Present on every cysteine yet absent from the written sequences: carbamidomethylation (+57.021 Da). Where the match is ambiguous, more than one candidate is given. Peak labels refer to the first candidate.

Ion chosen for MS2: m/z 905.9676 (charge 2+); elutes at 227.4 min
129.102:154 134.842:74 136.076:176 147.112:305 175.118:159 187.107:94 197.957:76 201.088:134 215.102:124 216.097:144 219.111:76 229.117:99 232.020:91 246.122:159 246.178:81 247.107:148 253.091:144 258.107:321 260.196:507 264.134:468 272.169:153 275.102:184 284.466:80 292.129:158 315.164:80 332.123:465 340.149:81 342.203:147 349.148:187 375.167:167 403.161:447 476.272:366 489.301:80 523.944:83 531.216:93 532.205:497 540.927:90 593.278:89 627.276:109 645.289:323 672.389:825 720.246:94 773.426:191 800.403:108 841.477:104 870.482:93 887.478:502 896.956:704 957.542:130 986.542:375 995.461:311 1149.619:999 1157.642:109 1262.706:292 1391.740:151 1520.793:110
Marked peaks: 147.11 = y1, 260.20 = y2, 476.27 = y4, 672.39 = y6, 773.43 = y7, 887.48 = y8, 986.54 = y9, 1149.62 = y10, 1262.71 = y11, 1391.74 = y12, 292.13 = b2, 349.15 = b3, 129.10 = y1-H2O, 275.10 = b2-NH3, 332.12 = b3-NH3, 403.16 = b4-NH3, 531.22 = b5-H2O, 532.21 = b5-NH3, 645.29 = b6-NH3, 264.13 = a2, 896.96 = prec-H2O++, 201.09 = int. AE, 216.10 = int. NT, 229.12 = int. DL, 258.11 = int. GAE, 315.16 = int. VNT, 136.08 = Imm-Y
Top hit: QYGAEIYVNTPVTDLK - 0.99
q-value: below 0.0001; Protein match: Dimethylglycine dehydrogenase (TRIADDRAFT_54121, B3RR61); Order not fixed by the main ion series: Q1-Y2, P11-V12, T13-D14

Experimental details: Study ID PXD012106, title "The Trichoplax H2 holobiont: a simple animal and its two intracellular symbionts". The sample derives from Trichoplax sp. H2. Sample conditions: material: whole animals. Proteolysis: trypsin. Precursors were fragmented using HCD; instrument: Q Exactive.